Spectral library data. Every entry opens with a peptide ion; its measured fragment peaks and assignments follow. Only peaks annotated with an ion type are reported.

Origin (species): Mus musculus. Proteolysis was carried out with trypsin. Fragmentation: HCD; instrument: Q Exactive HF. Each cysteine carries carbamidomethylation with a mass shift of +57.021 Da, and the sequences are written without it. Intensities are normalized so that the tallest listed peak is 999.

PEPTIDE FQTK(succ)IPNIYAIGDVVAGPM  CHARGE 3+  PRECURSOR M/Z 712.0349
  120.081 : 88 = immonium F
  127.087 : 150 = internal GP-28
  136.076 : 529 = immonium Y
  150.058 : 22 = y(1)
  155.081 : 176 = internal GP
  157.134 : 44 = internal AI-28
  171.112 : 29 = internal IG
  185.129 : 30 = internal AI
  199.144 : 22 = internal VV
  207.113 : 22 = internal YA-28
  212.103 : 164 = internal PN
  226.119 : 25 = internal AGP
  235.108 : 32 = internal YA
  247.111 : 999 = y(2)
  272.123 : 67 = internal GDV
  276.134 : 95 = b(2)
  286.141 : 73 = internal IGD
  304.133 : 237 = y(3)
  312.156 : 21 = internal TK(succ)-18
  314.172 : 21 = internal DVV
  325.188 : 105 = internal IPN
  330.166 : 66 = internal TK(succ)
  359.173 : 21 = b(3)-18
  371.191 : 48 = internal GDVV
  375.169 : 75 = y(4)
  377.181 : 29 = b(3)
  385.209 : 39 = internal IGDV
  443.249 : 79 = internal TK(succ)I
  465.239 : 20 = b(7)^2
  474.238 : 33 = y(5)
  513.272 : 33 = b(8)-17^2
  521.782 : 64 = b(8)^2
  559.287 : 57 = internal PNIYA
  587.283 : 66 = b(4)-18
  603.311 : 31 = b(9)^2
  605.293 : 84 = b(4)
  672.373 : 46 = internal PNIYAI
  690.383 : 36 = a(5)
  700.367 : 77 = b(5)-18
  718.376 : 188 = b(5)
  929.472 : 89 = b(7)
  1024.543 : 21 = b(8)-18
  1042.554 : 86 = b(8)
  1276.656 : 22 = b(10)
Certainty: highly likely, 90%

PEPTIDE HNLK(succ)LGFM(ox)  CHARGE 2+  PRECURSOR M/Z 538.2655
  102.055 : 25 = y(1)-64
  110.071 : 273 = immonium H
  120.081 : 396 = immonium F
  166.053 : 999 = y(1)
  177.102 : 66 = internal GF-28
  205.097 : 14 = internal GF
  224.113 : 14 = a(2)
  235.081 : 16 = b(2)-17
  249.123 : 104 = y(2)-64
  252.109 : 212 = b(2)
  297.155 : 41 = b(4)^2
  306.144 : 43 = y(3)-64
  313.121 : 151 = y(2)
  318.179 : 11 = internal LGF
  342.203 : 26 = internal LK(succ)
  347.182 : 80 = b(3)-18
  353.696 : 14 = b(5)^2
  365.192 : 99 = b(3)
  370.142 : 44 = y(3)
  483.227 : 29 = y(4)
  506.263 : 14 = precursor-64^2
  565.311 : 26 = a(4)
  575.292 : 28 = b(4)-18
  593.303 : 137 = b(4)
  678.392 : 28 = a(5)
  706.389 : 53 = b(5)
  745.396 : 13 = b(6)-18
  763.408 : 86 = b(6)
  910.475 : 34 = b(7)
Certainty: highly likely, 90%